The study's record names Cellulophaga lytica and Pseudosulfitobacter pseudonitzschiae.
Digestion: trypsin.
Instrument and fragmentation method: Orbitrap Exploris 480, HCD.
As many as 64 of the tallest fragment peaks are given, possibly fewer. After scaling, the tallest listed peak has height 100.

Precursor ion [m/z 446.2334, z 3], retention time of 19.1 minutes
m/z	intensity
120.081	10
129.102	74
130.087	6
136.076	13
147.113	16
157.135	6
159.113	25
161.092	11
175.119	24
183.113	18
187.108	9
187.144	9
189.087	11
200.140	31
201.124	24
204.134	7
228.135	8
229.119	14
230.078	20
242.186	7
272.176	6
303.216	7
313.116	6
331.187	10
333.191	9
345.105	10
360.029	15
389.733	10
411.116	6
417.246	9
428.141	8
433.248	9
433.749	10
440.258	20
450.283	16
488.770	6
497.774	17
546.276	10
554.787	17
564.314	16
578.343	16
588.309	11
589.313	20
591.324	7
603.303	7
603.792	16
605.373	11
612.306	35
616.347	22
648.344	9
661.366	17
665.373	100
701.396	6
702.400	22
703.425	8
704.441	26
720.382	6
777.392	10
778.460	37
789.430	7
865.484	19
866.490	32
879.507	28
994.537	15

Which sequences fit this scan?
  LDNDTISQFKR: 99%

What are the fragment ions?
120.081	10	imm. F
129.102	74	unknown
130.087	6	unknown
136.076	13	unknown
147.113	16	unknown
157.135	6	unknown
159.113	25	unknown
161.092	11	unknown
175.119	24	y1
183.113	18	unknown
187.108	9	unknown
187.144	9	unknown
189.087	11	unknown
200.140	31	unknown
201.124	24	a2
204.134	7	unknown
228.135	8	unknown
229.119	14	b2
230.078	20	DN internal
242.186	7	unknown
272.176	6	unknown
303.216	7	y2
313.116	6	unknown
331.187	10	unknown
333.191	9	y5^2+
345.105	10	DND internal
360.029	15	unknown
389.733	10	y6^2+
411.116	6	unknown
417.246	9	unknown
428.141	8	unknown
433.248	9	unknown
433.749	10	unknown
440.258	20	y7^2+
450.283	16	y3
488.770	6	y8-H2O^2+
497.774	17	y8^2+
546.276	10	y9-NH3^2+
554.787	17	y9^2+
564.314	16	unknown
578.343	16	y4
588.309	11	unknown
589.313	20	unknown
591.324	7	unknown
603.303	7	y10-H2O^2+
603.792	16	y10-NH3^2+
605.373	11	unknown
612.306	35	y10^2+
616.347	22	unknown
648.344	9	y5-NH3
661.366	17	unknown
665.373	100	y5
701.396	6	unknown
702.400	22	unknown
703.425	8	unknown
704.441	26	unknown
720.382	6	unknown
777.392	10	unknown
778.460	37	y6
789.430	7	unknown
865.484	19	unknown
866.490	32	unknown
879.507	28	y7
994.537	15	y8

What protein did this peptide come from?
Protein BatD (Celly_1141, F0RFM1, Cellulophaga lytica), residues 271 to 281.

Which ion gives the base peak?
m/z 665.373 is identified as y5, representing the last 5 residues (SQFKR), charge 1+.